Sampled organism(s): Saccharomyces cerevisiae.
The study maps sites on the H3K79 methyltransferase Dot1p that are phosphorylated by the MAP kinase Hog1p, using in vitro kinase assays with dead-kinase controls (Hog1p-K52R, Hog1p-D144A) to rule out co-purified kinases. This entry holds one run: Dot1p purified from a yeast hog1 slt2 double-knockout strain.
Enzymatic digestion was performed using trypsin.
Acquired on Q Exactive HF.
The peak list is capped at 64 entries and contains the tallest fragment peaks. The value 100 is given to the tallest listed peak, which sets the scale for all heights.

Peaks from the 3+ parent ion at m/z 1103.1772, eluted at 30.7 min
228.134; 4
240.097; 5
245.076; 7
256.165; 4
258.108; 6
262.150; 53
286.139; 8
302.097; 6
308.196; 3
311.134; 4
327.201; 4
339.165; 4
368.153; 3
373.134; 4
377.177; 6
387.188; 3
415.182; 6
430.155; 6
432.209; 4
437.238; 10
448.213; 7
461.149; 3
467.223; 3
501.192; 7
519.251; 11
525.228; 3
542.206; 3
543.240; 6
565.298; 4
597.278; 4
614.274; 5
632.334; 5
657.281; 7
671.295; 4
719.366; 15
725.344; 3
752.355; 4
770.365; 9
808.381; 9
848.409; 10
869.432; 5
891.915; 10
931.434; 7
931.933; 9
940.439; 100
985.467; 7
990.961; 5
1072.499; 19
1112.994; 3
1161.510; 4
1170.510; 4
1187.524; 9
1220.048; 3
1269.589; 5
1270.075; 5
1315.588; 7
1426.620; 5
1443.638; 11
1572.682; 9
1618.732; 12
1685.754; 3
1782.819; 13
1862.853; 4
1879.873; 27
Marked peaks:
* 262.150 = y2
* 377.177 = y3
* 448.213 = y4
* 519.251 = y5
* 632.334 = y6
* 719.366 = y7
* 848.409 = y8
* 985.467 = y9
* 1072.499 = y10
* 1187.524 = y11
* 1315.588 = y12
* 1443.638 = y13
* 1572.682 = y14
* 1685.754 = y15
* 1782.819 = y16
* 891.915 = y16^2+
* 1879.873 = y17
* 940.439 = y17^2+
* 990.961 = y18^2+
* 1112.994 = y20^2+
* 1170.510 = y21^2+
* 1220.048 = y22^2+
* 1269.589 = y23^2+
* 286.139 = b3
* 415.182 = b4
* 543.240 = b5
* 614.274 = b6
* 671.295 = b7
* 770.365 = b8
* 869.432 = b9
* 1426.620 = y13-17
* 1862.853 = y17-17
* 931.434 = y17-18^2+
* 931.933 = y17-17^2+
* 1161.510 = y21-18^2+
* 525.228 = b5-18
* 752.355 = b8-18
* 387.188 = a4
* 228.134 = AGV internal
* 240.097 = EQ-18 internal
* 245.076 = DE internal
* 256.165 = GVV internal
* 258.108 = EQ internal
* 302.097 = GDE internal
* 308.196 = PPL internal
* 327.201 = AGVV internal
* 373.134 = DEQ internal
* 430.155 = GDEQ internal
* 437.238 = PPLE internal
* 461.149 = DDET internal
* 467.223 = HESL internal
* 501.192 = EQQD internal
* 565.298 = PPLEQ internal
Shortlist: {"IGDEQAGVVVDDETPPLEQQDSHESLAADSR": 0.99}
PTMs: none
Molecular formula: C136H215N39O57
Calculated monoisotopic mass: 3306.5124 Da
Cleavages seen: 26 of 30
Neutral mass: 3306.510 Da